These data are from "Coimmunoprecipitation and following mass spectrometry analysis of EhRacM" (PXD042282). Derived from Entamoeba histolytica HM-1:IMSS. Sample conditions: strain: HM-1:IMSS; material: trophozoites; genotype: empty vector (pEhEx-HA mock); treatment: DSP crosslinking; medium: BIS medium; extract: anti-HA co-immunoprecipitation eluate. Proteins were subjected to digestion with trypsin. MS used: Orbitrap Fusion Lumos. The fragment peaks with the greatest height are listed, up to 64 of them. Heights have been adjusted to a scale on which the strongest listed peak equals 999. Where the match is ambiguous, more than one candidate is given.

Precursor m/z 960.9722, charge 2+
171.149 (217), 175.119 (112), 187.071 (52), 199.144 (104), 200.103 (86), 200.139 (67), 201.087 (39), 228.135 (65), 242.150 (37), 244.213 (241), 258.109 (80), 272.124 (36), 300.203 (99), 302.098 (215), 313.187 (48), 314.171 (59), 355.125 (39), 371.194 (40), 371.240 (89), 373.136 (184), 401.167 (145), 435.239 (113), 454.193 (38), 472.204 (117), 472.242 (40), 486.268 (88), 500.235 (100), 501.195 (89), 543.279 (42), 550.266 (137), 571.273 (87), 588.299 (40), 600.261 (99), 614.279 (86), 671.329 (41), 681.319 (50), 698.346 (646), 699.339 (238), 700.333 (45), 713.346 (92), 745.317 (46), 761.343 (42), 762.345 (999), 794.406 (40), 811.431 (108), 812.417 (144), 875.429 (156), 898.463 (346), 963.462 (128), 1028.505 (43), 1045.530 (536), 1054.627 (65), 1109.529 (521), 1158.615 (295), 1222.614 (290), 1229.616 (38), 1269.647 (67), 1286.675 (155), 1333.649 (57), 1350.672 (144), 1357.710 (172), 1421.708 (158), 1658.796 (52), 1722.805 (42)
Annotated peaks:
| m/z | ion |
|---|---|
| 171.149 | a2 |
| 175.119 | y1 |
| 187.071 | internal-GE |
| 199.144 | b2 |
| 200.103 | internal-AQ |
| 201.087 | internal-EA |
| 242.150 | internal-QL |
| 258.109 | internal-GEA |
| 272.124 | internal-VDG |
| 302.098 | internal-DGE |
| 313.187 | internal-AQL |
| 314.171 | b3 |
| 371.194 | b4 |
| 371.240 | y3-64 |
| 373.136 | internal-DGEA |
| 401.167 | internal-VDGE |
| 435.239 | y3 |
| 472.242 | a5 |
| 486.268 | y4-64 |
| 500.235 | b5 |
| 543.279 | a6 |
| 550.266 | y4 |
| 571.273 | b6 |
| 681.319 | b7-18 |
| 698.346 | y6-64 |
| 745.317 | y6-17 |
| 762.345 | y6 |
| 794.406 | b8-18 |
| 811.431 | y7-64 |
| 812.417 | b8 |
| 875.429 | y7 |
| 898.463 | y8-64 |
| 1028.505 | b10-18 |
| 1045.530 | y9-64 |
| 1109.529 | y9 |
| 1158.615 | y10-64 |
| 1222.614 | y10 |
| 1286.675 | y11-64 |
| 1333.649 | y11-17 |
| 1350.672 | y11 |
| 1357.710 | y12-64 |
| 1421.708 | y12 |
| 1658.796 | y15-64 |
| 1722.805 | y15 |
Top hit: VVDGEAQLFSIPDDLM(ox)R
Match probability: 0.99
Mods: oxidation on M16; Chemical formula: C83H133N21O29S; Monoisotopic mass: 1919.9299 Da; Error: -0.0 ppm; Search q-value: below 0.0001; From protein: Signal recognition particle subunit SRP68 (EHI_146790, C4MB34); Location: 226-242; Taxon: Entamoeba histolytica; Observed mass: 1919.930 Da; Residues whose order the peaks leave open: F9-S10, P12-D13, L15-M16